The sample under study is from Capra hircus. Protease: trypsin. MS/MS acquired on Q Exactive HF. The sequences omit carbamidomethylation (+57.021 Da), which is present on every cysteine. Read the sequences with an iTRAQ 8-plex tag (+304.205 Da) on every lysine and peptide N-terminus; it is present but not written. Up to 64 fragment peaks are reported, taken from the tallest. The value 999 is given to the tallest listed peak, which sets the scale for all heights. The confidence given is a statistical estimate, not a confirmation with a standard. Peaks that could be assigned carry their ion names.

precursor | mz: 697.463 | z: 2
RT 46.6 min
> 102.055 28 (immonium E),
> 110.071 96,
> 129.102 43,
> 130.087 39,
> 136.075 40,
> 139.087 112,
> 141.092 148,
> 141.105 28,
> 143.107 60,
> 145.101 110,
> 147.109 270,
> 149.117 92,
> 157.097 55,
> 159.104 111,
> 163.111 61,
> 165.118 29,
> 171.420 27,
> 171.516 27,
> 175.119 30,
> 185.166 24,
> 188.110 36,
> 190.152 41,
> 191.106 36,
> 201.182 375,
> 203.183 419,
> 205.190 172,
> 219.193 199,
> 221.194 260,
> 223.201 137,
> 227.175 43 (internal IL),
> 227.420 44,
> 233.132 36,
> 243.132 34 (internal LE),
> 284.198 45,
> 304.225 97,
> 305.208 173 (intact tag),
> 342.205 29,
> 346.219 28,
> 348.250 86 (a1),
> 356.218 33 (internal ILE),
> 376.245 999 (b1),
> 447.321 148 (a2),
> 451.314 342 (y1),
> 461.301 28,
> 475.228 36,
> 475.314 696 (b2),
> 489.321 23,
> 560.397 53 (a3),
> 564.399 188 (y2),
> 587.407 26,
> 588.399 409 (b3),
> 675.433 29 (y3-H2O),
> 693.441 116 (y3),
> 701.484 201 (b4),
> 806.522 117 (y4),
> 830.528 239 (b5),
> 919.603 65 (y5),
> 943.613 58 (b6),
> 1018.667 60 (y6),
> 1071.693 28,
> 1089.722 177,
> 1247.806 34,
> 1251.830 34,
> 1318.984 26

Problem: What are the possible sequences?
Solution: AVILELK
Estimated probability: 99%
Alternative assignments: none

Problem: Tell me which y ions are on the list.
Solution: y1, y2, y3, y4, y5 and y6.

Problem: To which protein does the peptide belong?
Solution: Thimet oligopeptidase (A0A8C2SJY9), residues 311 to 317; the same sequence is also encoded elsewhere (other genes: 5).

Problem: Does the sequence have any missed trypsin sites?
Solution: None.